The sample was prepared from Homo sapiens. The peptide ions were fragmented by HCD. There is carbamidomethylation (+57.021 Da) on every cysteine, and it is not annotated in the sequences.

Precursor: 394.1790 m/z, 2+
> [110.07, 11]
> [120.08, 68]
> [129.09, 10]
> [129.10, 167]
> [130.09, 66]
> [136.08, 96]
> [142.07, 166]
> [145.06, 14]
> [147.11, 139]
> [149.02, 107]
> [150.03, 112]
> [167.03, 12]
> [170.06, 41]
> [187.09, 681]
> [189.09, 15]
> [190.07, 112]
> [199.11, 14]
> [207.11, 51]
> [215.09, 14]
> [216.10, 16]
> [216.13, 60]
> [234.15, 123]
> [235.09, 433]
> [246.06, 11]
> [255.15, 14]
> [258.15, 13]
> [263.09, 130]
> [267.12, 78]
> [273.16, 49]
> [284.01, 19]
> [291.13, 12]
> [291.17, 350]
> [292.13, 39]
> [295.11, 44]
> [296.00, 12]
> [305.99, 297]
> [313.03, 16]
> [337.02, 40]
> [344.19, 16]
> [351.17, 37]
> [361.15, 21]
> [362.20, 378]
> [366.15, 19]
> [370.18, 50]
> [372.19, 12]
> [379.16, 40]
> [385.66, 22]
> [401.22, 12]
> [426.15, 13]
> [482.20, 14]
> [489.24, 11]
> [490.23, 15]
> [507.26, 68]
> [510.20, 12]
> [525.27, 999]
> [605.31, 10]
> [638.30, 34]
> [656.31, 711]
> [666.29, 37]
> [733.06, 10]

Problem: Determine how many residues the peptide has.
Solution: 7 residues.

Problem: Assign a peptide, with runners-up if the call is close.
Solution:
* MMYAGSK, probability 99%

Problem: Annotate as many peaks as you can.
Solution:
129.10	y1-H2O
130.09	y1-NH3
136.08	Y immonium
145.06	internal-GS
147.11	y1
216.10	internal-AGS
216.13	y2-H2O
234.15	y2
235.09	a2
263.09	b2
267.12	internal-MY-CO
273.16	y3-H2O
291.17	y3
292.13	internal-YAG
295.11	internal-MY
344.19	y4-H2O
362.20	y4
366.15	internal-MYA
379.16	internal-YAGS
385.66	prec-NH3(2+)
426.15	b3
507.26	y5-H2O
525.27	y5
638.30	y6-H2O
656.31	y6

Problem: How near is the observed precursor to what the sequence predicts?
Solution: Theoretical m/z 394.1775; mass error +3.8 ppm.

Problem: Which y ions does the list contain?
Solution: y1, y2, y3, y4, y5 and y6.

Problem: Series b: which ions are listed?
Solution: b2 and b3.